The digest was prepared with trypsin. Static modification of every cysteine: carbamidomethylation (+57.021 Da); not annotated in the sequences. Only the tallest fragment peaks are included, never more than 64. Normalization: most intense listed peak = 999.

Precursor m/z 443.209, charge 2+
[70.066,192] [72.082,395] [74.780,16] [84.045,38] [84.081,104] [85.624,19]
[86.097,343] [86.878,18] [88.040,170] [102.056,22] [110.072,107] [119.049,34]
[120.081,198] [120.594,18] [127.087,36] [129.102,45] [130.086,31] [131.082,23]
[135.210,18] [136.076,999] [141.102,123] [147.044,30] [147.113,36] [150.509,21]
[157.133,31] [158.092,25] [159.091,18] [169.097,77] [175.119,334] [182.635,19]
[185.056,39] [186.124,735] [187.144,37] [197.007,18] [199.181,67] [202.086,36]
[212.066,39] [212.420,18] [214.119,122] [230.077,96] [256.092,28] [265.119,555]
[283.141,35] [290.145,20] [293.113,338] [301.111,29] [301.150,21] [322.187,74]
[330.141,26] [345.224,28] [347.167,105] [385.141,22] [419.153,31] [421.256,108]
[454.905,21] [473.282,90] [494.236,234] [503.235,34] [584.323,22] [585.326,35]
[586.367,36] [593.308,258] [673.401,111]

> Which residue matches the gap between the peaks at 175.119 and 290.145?
The gap equals 115.026 and corresponds to aspartate (D), which has a residue mass of 115.027.

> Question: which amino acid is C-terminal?
R (arginine).

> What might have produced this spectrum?
YEVFGDR
How sure: firm
Other candidates: none in contention

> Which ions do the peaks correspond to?
72.082: V immonium, 84.045: E-H2O immonium, 88.040: D immonium, 102.056: E immonium, 120.081: F immonium, 136.076: Y immonium, 158.092: y1-NH3, 175.119: y1, 265.119: a2, 290.145: y2, 293.113: b2, 330.141: y3-NH3, 347.167: y3, 494.236: y4, 593.308: y5
Probable co-eluting peptide: NVSIQGLR, charge 2, m/z 443.76; its peaks: 214.119: b2, 301.150: b3, 345.224: y3, 473.282: y4, 586.367: y5, 673.401: y6